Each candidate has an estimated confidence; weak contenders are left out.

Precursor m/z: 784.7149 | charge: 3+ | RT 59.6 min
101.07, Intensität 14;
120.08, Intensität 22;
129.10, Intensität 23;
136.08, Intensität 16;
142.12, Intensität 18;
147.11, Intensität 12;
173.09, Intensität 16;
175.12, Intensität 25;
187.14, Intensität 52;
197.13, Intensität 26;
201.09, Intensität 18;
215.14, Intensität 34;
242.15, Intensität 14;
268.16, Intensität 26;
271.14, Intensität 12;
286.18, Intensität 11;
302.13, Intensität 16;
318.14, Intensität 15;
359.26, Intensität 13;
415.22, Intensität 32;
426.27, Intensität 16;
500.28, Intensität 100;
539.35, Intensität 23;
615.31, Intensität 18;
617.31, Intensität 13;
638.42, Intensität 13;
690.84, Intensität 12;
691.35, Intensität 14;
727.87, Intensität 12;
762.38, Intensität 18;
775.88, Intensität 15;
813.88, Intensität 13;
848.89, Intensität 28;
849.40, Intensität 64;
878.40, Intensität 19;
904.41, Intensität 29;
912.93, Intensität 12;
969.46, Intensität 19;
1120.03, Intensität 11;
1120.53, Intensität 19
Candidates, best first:
  ITAELQAASSSDSK(+114.04)SFDPVER (high)
Modified residues: a diglycine remnant of ubiquitin on K14
Chemical formula: C98H158N28O39
Calculated monoisotopic mass: 2351.1241 Da
Mass error: -0.5 ppm
Matched intensity: 72%
Bond coverage: 11 of 20
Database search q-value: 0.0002
Precursor neutral mass: 2351.123 Da
Order taken from the database: A7-K14, P18-E20
Assigned peaks:
- 175.12: y1
- 500.28: y4
- 615.31: y5
- 762.38: y6
- 849.40: y7
- 848.89: y15^2
- 912.93: y16^2
- 969.46: y17^2
- 1120.03: y20^2
- 215.14: b2
- 286.18: b3
- 415.22: b4
- 904.41: y16-17^2
- 197.13: b2-18
- 268.16: b3-18
- 187.14: a2
- 173.09: TA internal
- 201.09: AE internal
- 242.15: LQ internal
- 271.14: QAA internal
- 302.13: TAE internal
- 101.07: imm Q
- 120.08: imm F
- 1120.53: y20^2 isotope

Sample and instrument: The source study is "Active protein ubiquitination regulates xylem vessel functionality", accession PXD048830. Species of origin: Arabidopsis thaliana. The digest was prepared with trypsin. Peptides were fragmented with HCD and the spectra were recorded on Q Exactive Plus.